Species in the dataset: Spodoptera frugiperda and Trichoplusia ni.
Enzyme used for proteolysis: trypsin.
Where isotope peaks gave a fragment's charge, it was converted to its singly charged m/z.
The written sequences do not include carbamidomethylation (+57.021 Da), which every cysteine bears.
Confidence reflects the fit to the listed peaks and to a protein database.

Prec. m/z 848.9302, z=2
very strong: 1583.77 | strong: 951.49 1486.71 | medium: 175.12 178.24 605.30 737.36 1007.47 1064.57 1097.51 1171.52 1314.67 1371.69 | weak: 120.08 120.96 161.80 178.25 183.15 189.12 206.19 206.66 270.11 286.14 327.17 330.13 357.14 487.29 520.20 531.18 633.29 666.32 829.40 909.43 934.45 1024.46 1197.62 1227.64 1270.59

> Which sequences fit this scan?
LPN[+0.9840]GSYITIAEAYQR, probability 99%

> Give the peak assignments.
[(175.12, "y1"), (666.32, "y5"), (737.36, "y6"), (951.49, "y8"), (1064.57, "y9"), (1227.64, "y10"), (1314.67, "y11"), (1371.69, "y12"), (1486.71, "y13"), (1583.77, "y14"), (633.29, "b6"), (183.15, "a2"), (605.30, "a6"), (270.11, "internal PN[+0.9840]G"), (357.14, "internal PN[+0.9840]GS")]

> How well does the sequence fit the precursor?
The theoretical m/z is 848.9307, which gives an error of -0.6 ppm.